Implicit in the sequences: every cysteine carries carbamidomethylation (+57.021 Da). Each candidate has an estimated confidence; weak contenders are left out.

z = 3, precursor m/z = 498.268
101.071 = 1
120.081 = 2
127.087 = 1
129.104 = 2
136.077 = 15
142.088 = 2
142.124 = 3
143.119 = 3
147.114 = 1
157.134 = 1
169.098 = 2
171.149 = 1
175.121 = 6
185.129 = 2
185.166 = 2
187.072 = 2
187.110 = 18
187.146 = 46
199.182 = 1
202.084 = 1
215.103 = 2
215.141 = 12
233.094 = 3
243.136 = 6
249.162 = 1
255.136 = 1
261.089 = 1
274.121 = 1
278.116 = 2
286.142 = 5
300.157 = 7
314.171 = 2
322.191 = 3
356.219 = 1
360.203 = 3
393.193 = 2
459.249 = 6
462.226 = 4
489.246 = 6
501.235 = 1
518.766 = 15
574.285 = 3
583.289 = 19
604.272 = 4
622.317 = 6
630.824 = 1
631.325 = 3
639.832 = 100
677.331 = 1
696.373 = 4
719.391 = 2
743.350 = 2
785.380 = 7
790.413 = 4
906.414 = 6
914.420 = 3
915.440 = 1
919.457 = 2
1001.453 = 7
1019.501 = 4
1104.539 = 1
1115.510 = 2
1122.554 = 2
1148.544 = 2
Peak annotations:
  175.121 y1+
  360.203 y3+
  489.246 y4+
  604.272 y5+
  462.226 y7++
  518.766 y8++
  583.289 y9++
  639.832 y10++
  696.373 y11++
  215.141 b2+
  631.325 b10++
  743.350 y6-NH3+
  906.414 y7-NH3+
  1019.501 y8-NH3+
  1148.544 y9-NH3+
  574.285 y9-H2O++
  630.824 y10-H2O++
  187.146 a2+
  243.136 int LE
  356.219 int ILE
  101.071 immonium Q
  136.077 immonium Y
Ranking:
1. TILEIYRDEQGR: 99%
Elemental formula: C64H105N19O22 | Calculated monoisotopic mass: 1491.7682 Da | Cleavages seen: 10 of 11 | Residues the ladder does not order: Y6-R7

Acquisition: Digestion enzyme: trypsin. Spectra were recorded on Orbitrap Fusion Lumos using HCD fragmentation.